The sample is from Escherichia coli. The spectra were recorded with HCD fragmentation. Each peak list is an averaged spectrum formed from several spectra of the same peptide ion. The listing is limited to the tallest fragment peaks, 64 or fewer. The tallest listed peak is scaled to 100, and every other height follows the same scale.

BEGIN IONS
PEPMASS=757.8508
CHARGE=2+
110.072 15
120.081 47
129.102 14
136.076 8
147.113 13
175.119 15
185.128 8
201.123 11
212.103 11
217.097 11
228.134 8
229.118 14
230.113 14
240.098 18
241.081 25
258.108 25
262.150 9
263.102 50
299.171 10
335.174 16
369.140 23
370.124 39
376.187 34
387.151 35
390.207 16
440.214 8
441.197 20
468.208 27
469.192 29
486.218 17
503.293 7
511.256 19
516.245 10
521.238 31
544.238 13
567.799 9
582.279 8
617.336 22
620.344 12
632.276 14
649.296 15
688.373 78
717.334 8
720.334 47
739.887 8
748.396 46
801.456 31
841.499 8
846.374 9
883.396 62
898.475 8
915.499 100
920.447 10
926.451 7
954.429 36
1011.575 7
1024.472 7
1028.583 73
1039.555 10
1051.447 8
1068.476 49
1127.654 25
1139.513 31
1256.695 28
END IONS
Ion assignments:
* 147.113 = y1 +K
* 335.174 = y3 +GM
* 521.238 = y5 +GE
* 649.296 = y6 +Q
* 720.334 = y7 +A
* 883.396 = y8 +Y
* 954.429 = y9 +A
* 1068.476 = y10 +N
* 1139.513 = y11 +A
* 263.102 = b2 +FD
* 376.187 = b3 +L
* 129.102 = y1-18
* 632.276 = y6-17
* 544.238 = b5-17
* 299.171 = int. LAN
* 120.081 = immonium F
* 136.076 = immonium Y
Putative IDs: {"FDLANAYAQGEGMK": 0.99}
Molecular formula: C66H99N17O22S
Calculated monoisotopic mass: 1513.6871 Da
Intensity explained: 34%
Bonds covered: 10 of 13
Protein: Isocitrate lyase (aceA, P0A9G6)
Residues: 363-376
Taxon: Escherichia coli
Stretches of unproven order: F1-D2, G10-E11, G12-M13